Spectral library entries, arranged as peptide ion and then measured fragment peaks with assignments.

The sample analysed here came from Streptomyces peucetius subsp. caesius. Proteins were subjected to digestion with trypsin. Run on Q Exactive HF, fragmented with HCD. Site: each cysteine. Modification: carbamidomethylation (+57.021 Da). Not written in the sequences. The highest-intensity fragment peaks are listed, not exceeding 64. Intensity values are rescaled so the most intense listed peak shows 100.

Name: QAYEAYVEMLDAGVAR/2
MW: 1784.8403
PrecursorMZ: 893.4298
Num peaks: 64
129.10 12
136.08 97 immonium Y
143.12 8
154.10 17
155.08 34
169.10 10
169.13 13
172.11 26 a2
175.12 38 y1
182.09 42 b2-H2O
183.08 15 b2-NH3
183.15 9
197.13 17
200.10 41 b2
201.09 9 internal-EA
207.11 9 internal-AY-CO
226.12 7
228.13 7 internal-AGV
229.12 7 internal-VE
235.11 19 internal-AY
240.13 8
246.16 8 y2
261.12 7
265.12 7 internal-YE-CO
286.14 7
292.13 7
293.11 43 internal-YE
301.52 13
318.14 18
345.16 18 b3-H2O
346.14 41 b3-NH3
363.16 41 b3
364.15 51 internal-AYE
402.25 14 y4
435.19 9 internal-AYEA
473.28 100 y5
474.20 19 b4-H2O
475.18 28 b4-NH3
492.21 9 b4
518.23 8
545.23 16 b5-H2O
546.22 28 b5-NH3
588.31 28 y6
701.40 22 y7
702.39 7
708.30 7 b6-H2O
709.28 13 b6-NH3
832.44 48 y8
875.43 7
876.44 8
884.42 17 p-H2O++
884.93 21
943.46 17 y9-H2O
961.48 98 y9
964.49 9
1060.55 95 y10
1177.57 8
1223.61 96 y11
1294.65 67 y12
1405.67 7 y13-H2O
1423.69 37 y13
1489.78 7
1586.75 31 y14
1657.80 7 y15
Chance of being right: 0.99